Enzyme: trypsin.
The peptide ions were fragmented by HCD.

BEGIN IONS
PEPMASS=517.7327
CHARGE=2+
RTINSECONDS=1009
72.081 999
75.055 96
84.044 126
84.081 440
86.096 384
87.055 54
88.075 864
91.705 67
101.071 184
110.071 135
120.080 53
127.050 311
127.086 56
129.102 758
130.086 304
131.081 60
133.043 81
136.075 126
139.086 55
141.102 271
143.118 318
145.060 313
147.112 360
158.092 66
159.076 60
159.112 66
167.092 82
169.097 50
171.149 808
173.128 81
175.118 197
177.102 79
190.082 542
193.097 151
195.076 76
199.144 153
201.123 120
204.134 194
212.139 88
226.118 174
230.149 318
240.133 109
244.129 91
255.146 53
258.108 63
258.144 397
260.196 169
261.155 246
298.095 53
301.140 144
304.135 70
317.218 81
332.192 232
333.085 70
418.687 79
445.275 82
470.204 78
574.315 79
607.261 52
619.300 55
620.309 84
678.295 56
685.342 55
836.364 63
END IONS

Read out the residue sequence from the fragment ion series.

The precursor sits at m/z 517.7327 with charge 2+, so the neutral mass is 1033.451 Da.

y series from the C-terminal end, starting value H2O + H+ (19.018):
y1 147.112: +128.094 = K
y2 261.155: +114.043 = N
y3 332.192: +71.037 = A
y4 445.275: +113.083 = L/I
y5 574.315: +129.040 = E
What remains between the final y ion and the whole peptide (MH+)? 460.14 = an unread stretch

Combined: [gap 460.14]ELANK. These steps give only the mass of each gap. Leu and Ile weigh the same, so both are written L.

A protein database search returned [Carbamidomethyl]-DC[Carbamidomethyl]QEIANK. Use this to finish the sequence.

The gap of 460.14 is [Carbamidomethyl]-DC[Carbamidomethyl]Q, calculated 460.138.
Peptide mass: 1033.450 Da (calculated).

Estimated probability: 90%
Peak assignments:
- 147.11: y1
- 261.16: y2
- 332.19: y3
- 445.28: y4
- 574.32: y5
- 333.09: b2
- 129.10: y1-H2O
- 130.09: y1-NH3
- 244.13: y2-NH3
- 685.34: y6-NH3
- 145.06: a1
- 84.04: imm(E-H2O)
- 84.08: imm(K-NH3)
- 86.10: imm(L/I)
- 87.06: imm(N)
- 101.07: imm(Q)
- 133.04: imm(C(cam))